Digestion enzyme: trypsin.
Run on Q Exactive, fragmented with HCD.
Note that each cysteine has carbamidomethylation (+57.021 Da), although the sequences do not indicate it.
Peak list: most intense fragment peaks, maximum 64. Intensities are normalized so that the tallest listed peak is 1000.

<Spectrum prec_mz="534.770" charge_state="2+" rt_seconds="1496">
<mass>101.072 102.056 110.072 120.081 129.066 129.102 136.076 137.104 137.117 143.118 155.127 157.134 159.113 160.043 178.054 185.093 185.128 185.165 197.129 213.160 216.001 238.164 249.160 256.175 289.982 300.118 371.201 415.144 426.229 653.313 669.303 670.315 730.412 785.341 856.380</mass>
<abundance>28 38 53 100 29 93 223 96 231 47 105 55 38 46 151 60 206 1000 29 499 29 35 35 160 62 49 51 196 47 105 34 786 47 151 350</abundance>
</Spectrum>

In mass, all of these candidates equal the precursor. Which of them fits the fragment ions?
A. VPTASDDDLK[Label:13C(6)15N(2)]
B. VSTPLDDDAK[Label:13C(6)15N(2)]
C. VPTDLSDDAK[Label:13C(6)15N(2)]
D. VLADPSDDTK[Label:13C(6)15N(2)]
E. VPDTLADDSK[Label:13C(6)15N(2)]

D, sequence VLADPSDDTK[Label:13C(6)15N(2)]. How many b and y ions match? 2 for A, 1 for B, 2 for C, 7 for D and 2 for E.

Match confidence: firm
Peaks accounted for: 185.165 a2, 670.315 y6, 213.160 b2, 856.380 y8, 137.117 y1-H2O, 185.128 int LA, 415.144 int DPSD, 256.175 y2, 785.341 y7, 155.127 y1, 185.093 int PS, 157.134 int LA-CO, 371.201 y3, 300.118 int DPS, 238.164 y2-H2O